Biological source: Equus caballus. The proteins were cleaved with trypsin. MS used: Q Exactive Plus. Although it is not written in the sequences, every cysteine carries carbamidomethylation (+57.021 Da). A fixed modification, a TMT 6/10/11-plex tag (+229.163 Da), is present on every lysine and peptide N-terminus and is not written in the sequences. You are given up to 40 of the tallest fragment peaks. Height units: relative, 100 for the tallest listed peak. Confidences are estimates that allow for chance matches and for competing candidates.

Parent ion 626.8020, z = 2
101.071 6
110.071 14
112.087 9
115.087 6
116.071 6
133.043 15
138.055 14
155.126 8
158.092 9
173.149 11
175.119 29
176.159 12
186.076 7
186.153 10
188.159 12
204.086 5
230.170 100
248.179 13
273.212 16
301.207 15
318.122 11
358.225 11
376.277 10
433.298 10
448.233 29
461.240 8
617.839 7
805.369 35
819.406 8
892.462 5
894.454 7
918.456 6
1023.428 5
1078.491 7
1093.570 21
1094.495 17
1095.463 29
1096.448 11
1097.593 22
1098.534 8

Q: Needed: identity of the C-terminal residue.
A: It is arginine (R).

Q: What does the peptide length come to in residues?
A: 8 residues long.

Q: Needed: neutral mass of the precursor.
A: M = (m/z − 1.00728) × 2 = 1251.589 Da.

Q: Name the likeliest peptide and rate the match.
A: ACTQDLCR
Reliability: very high, 98%

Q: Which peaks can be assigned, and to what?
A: immonium Q = 101.071, immonium R-NH3 = 112.087, immonium C(cam) = 133.043, y1-NH3 = 158.092, y1 = 175.119, tag ion = 230.170, a1 = 273.212, b1 = 301.207, y2-NH3 = 318.122, y3 = 448.233, b2 = 461.240, b5 = 805.369, b6 = 918.456, b7 = 1078.491

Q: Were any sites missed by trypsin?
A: Count: 0.

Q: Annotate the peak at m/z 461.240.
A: Identity of m/z 461.240: b2 - the first 2 residues (AC), charge 1+.

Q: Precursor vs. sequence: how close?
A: Theory gives m/z 626.8024; the error is then -0.7 ppm.

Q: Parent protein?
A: VWFD domain-containing protein (A0A3Q2HF40), residues 218 to 225.